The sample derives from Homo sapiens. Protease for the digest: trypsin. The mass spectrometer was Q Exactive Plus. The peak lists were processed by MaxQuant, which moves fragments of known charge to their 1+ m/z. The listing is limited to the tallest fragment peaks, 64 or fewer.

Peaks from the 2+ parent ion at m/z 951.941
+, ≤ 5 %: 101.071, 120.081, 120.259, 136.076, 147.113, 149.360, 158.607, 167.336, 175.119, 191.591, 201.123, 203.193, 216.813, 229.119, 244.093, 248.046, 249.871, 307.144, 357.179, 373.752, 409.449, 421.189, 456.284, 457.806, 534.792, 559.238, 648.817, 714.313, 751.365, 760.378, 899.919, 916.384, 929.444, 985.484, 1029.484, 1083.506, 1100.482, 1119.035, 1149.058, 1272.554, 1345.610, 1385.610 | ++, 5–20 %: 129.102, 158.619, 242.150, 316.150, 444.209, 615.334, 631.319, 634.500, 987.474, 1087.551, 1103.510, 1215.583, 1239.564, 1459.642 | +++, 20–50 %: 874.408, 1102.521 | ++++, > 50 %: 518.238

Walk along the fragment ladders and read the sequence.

With a charge of 2+, the precursor at m/z 951.941 amounts to 1901.867 Da as a neutral molecule.

y ions: C-terminus first, starting mass water plus a proton (19.018):
y1 147.113: +128.095 = K
y2 307.144: +160.031 = C(+57.02)
y3 421.189: +114.045 = N
y4 518.238: +97.049 = P
y5 631.319: +113.081 = L/I
y6 760.378: +129.059 = E
y7 874.408: +114.030 = N
y8 987.474: +113.066 = L/I
y10 1215.583: +228.109 = a gap that fits D + L/I, or E + V, or M + P (order open)
Beyond the last y ion, up to the whole peptide (MH+): 687.29 = a gap that this step does not resolve

Beginning at a proton (1.007), read the b ions from the N-terminus:
b? 316.150: +315.143 = a gap that this step does not resolve
b? 444.209: +128.059 = Q
b? 559.238: +115.029 = D
b? 916.384: +357.146 = a gap that this step does not resolve
b? 1029.484: +113.100 = L/I
b? 1272.554: +243.070 = a gap that fits D + Q, or E + N (order open)

Given the precursor mass, the b ion at 559.238 and the y ion at 1215.583 break bonds that are 129.06 apart: E

Together the steps give [315.143]QDE[228.109]LNELPNC(+57.02)K, with each open stretch written as its mass. Leu and Ile weigh the same, so both are written L.

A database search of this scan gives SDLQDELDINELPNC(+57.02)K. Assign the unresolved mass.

315.143 Da is SDL, whose residues add up to 315.143.
228.109 Da is LD, whose residues add up to 228.111.
Calculated mass 1901.868 Da; observed 1901.867 Da.

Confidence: near certain, 99%
Peak labels: 147.113 = y1, 307.144 = y2, 421.189 = y3, 518.238 = y4, 631.319 = y5, 760.378 = y6, 874.408 = y7, 987.474 = y8, 1102.521 = y9, 1215.583 = y10, 316.150 = b3, 444.209 = b4, 559.238 = b5, 916.384 = b8, 1029.484 = b9, 1272.554 = b11, 129.102 = y1-18, 899.919 = y15-17^2+, 201.123 = int DL-28, 229.119 = int DL, 242.150 = int LQ, 244.093 = int QD, 357.179 = int DLQ, 101.071 = immonium Q